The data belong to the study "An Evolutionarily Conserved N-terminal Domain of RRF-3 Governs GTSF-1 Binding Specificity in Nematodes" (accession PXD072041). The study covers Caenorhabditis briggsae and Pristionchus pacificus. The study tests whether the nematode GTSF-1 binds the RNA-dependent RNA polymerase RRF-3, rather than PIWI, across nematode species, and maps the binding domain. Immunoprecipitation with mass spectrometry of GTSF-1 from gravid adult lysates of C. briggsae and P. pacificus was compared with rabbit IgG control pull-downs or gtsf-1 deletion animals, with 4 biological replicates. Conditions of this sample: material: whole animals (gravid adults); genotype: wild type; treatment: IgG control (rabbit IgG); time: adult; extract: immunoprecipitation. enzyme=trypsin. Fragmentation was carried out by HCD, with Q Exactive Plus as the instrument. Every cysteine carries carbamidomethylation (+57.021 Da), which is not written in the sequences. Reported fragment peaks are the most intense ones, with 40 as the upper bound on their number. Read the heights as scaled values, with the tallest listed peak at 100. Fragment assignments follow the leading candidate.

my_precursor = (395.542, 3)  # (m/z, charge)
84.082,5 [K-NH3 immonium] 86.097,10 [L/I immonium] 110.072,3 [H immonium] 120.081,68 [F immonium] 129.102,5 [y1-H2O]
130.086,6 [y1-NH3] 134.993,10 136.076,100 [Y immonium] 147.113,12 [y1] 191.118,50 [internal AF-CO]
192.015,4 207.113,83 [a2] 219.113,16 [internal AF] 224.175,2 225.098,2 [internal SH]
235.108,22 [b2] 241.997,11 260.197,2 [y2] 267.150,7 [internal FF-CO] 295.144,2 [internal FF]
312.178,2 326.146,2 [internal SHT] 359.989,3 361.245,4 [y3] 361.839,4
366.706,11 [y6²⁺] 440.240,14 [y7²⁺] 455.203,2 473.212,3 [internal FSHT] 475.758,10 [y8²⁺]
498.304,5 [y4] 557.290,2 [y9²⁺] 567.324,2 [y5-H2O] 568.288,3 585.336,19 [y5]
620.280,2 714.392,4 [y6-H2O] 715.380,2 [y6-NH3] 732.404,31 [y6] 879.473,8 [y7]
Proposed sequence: AYAFFSHTIK, confident, 99%
Monoisotopic mass: 1183.6026 Da | Share of listed intensity explained: 92% | Backbone bonds with an ion: 9 of 9 | Source protein: Saccharopine dehydrogenase (NAD(+), L-glutamate-forming) (WBGene00106812, A0A8R1UD23) | Neutral mass: 1183.604 Da | Order not fixed by the main ion series: none